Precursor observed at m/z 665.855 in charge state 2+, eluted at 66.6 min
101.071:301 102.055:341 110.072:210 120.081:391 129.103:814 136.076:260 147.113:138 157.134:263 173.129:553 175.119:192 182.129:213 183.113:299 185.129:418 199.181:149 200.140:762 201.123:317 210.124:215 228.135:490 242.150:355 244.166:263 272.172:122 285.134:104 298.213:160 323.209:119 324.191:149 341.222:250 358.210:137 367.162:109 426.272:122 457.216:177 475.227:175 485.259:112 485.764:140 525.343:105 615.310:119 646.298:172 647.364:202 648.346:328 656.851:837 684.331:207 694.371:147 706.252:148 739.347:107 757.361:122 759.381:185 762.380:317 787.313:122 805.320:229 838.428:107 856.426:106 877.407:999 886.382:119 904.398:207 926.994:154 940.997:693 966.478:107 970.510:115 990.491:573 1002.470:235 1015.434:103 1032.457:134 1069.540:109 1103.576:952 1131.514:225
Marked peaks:
147.113,y1 +K
244.166,y2 +P
358.210,y3 +N
615.310,y5 +QE
762.380,y6 +F
877.407,y7 +D
990.491,y8 +I
1103.576,y9 +L
228.135,b2 +QV
341.222,b3 +L
129.103,y1-H2O
210.124,b2-H2O
323.209,b3-H2O
324.191,b3-NH3
1069.540,b9-H2O
101.071,a1
200.140,a2
656.851,precursor-H2O++
102.055,immonium E
120.081,immonium F
Candidates, best first: {"QVLIDFQENPK": "99%"}
Modified residues: none
Bond coverage: 8 of 10

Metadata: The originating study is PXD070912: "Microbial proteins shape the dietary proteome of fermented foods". Conditions of this sample: material: tempeh; extract: SDS lysate, S-Trap tryptic peptides. The enzyme used for digestion was trypsin. Instrument: Orbitrap Exploris 480, HCD.